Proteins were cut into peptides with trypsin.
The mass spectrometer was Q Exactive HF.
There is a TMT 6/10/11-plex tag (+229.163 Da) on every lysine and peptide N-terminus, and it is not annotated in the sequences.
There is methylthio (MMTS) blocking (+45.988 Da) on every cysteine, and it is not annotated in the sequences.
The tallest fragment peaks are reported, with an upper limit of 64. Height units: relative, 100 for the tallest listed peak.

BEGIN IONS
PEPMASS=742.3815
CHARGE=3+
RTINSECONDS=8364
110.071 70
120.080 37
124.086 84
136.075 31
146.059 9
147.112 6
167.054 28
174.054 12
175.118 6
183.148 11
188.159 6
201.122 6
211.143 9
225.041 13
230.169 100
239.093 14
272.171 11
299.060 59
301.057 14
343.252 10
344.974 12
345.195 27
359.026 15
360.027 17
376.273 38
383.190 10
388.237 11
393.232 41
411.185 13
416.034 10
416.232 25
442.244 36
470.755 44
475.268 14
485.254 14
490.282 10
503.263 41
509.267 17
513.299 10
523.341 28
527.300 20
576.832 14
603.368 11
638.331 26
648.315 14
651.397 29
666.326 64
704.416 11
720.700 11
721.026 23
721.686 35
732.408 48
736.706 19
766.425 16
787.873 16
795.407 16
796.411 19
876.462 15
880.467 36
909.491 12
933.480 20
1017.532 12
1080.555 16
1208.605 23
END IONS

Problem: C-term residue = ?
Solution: Lysine, K.

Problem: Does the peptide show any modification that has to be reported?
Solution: Negative.

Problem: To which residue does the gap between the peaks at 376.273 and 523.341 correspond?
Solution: The step is 147.068; phenylalanine (F) has residue mass 147.068 and matches it.

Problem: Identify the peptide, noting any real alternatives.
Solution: DASYPLGFQHNDGAFK
Certainty: very high, 99%

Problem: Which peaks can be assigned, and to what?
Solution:
376.273 → y1+
523.341 → y2+
651.397 → y4+
766.425 → y5+
880.467 → y6+
1017.532 → y7+
509.267 → y7++
345.195 → b1+
416.232 → b2+
503.263 → b3+
666.326 → b4+
876.462 → b6+
933.480 → b7+
1080.555 → b8+
1208.605 → b9+
787.873 → b12++
485.254 → b3-H2O+
648.315 → b4-H2O+
388.237 → a2+
475.268 → a3+
638.331 → a4+
736.706 → parent-NH3+++
183.148 → int PL-CO
211.143 → int PL
110.071 → Imm-H
120.080 → Imm-F
136.075 → Imm-Y
230.169 → cleaved tag

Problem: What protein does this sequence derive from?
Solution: Tudor domain-containing protein 3 (Tdrd3, Q66HC1, Rattus norvegicus), residues 389 to 404 (other genes whose proteins hold it: 1).

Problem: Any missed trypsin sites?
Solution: The peptide contains none.